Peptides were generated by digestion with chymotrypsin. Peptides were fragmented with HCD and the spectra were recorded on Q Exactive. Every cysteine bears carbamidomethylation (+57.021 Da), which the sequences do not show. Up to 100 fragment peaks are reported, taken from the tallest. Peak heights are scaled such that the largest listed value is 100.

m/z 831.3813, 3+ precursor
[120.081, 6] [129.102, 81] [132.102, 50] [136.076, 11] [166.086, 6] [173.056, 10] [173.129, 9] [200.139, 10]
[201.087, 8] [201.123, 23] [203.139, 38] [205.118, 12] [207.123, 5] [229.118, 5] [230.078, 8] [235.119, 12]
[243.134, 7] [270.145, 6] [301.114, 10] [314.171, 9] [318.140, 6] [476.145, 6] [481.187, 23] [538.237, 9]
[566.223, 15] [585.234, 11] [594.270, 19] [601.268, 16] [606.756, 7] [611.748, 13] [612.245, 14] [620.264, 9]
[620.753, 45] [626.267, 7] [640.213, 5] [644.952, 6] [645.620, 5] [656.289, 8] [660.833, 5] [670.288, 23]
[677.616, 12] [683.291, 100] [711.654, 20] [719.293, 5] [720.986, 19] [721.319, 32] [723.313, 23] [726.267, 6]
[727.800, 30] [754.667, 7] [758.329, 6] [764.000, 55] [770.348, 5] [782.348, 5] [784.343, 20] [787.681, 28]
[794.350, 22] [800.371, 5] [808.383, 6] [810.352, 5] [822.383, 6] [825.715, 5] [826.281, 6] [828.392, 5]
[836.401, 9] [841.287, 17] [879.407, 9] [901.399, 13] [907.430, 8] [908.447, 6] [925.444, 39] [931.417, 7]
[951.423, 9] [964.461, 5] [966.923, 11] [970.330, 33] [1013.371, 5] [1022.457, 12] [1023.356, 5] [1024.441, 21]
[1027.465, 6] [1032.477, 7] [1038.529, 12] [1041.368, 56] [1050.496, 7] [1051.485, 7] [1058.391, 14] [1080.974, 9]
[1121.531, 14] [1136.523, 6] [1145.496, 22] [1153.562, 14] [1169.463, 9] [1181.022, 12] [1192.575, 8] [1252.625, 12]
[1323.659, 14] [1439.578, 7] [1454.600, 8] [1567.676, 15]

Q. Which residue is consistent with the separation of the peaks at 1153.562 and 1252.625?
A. Gap 99.063: valine (V), residue mass 99.068.

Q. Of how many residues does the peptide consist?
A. It has 22 residues.

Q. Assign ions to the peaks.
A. y1 +L 132.102, y2 +A 203.139, y7 828.392, y8 +P 925.444, y9 +I 1038.529, y10 +D 1153.562, y11 +V 1252.625, y12 +A 1323.659, y18(2+) 1032.477, b2 +GD 173.056, b3 +Q 301.114, b6 +QHC 726.267, b7 +D 841.287, b8 +E 970.330, b9 +A 1041.368, b10 +K 1169.463, b10(2+) 585.234, b11(2+) +A 620.753, b12(2+) +V 670.288, b13 +D 1454.600, b13(2+) 727.800, b14 +I 1567.676, b14(2+) 784.343, b16(2+) +PH 901.399, b17(2+) +M 966.923, b18(2+) +D 1024.441, b19(2+) +I 1080.974, b20(2+) +E 1145.496, b21(2+) +A 1181.022, y3-H2O 314.171, y8-H2O 907.430, b9-H2O 1023.356, b11-H2O(2+) 611.748, b11-NH3(2+) 612.245, b13-NH3(2+) 719.293, a9 1013.371, AK internal 200.139, EA internal 201.087, DI-CO internal 201.123, PH-CO internal 207.123, DI internal 229.118, PH internal 235.119, IE internal 243.134, CDEA internal 476.145, PHMD internal 481.187, PHMDI internal 594.270, PHMDIE internal 723.313

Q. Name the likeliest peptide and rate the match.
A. GDQQHCDEAKAVDIPHMDIEAL [99%]